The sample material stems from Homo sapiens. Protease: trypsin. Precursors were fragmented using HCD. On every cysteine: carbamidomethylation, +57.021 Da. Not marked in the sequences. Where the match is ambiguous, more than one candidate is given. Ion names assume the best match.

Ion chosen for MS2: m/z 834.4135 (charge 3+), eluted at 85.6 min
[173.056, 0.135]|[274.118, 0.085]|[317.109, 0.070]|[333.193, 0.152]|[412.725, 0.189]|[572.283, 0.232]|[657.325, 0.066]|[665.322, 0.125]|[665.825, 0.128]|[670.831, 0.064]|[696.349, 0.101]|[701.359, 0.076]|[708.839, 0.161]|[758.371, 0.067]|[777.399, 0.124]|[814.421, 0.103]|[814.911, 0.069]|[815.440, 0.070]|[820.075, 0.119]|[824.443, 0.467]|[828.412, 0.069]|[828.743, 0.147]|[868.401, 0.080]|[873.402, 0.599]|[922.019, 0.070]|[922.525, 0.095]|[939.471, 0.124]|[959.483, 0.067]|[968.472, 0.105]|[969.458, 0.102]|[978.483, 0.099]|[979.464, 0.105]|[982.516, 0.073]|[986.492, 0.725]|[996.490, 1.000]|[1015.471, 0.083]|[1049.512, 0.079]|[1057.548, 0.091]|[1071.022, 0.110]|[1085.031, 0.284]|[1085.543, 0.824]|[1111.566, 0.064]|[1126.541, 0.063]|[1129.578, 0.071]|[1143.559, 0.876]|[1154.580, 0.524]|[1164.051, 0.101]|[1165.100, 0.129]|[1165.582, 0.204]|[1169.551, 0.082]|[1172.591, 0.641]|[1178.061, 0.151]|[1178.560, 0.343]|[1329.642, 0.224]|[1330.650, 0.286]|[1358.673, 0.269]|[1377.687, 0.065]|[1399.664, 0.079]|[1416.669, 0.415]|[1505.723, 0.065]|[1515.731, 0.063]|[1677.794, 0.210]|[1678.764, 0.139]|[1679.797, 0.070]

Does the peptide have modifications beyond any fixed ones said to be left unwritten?
Yes, it bears carbamylation on the N-terminus.

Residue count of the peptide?
Length: 21 residues.

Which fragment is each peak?
333.193 y2 +WK
824.443 y6
412.725 y6²⁺
939.471 y7 +D
996.490 y8 +G
1143.559 y9 +F
572.283 y9²⁺
1329.642 y10 +W
665.322 y10²⁺
1416.669 y11 +S
708.839 y11²⁺
1515.731 y12 +V
814.911 y13²⁺ +I
1165.100 y20²⁺
173.056 b1 +(+43.01)-E
317.109 b3 +SG
657.325 b6 +LAR
758.371 b7 +T
873.402 b8 +D
986.492 b9 +I
1085.543 b10 +V
1172.591 b11 +S
1358.673 b12 +W
1505.723 b13 +F
1677.794 b15 +GD
1049.512 b18²⁺ +TRY
1085.031 b19²⁺ +A
1178.061 b20²⁺ +W
978.483 y8-H2O
979.464 y8-NH3
1126.541 y9-NH3
1399.664 y11-NH3
968.472 b9-H2O
969.458 b9-NH3
1154.580 b11-H2O
670.831 b12-H2O²⁺
1169.551 b20-NH3²⁺
828.412 p-H2O³⁺
828.743 p-NH3³⁺
274.118 int. SW
665.825 y10²⁺ 13C
1178.560 b20²⁺ 13C
1330.650 y10 13C

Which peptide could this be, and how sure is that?
1) (+43.01)-ESGLARTDIVSWFGDTRYAWK: 99%

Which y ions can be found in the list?
y2, y6, y7, y8, y9, y10, y11, y12, y13 and y20.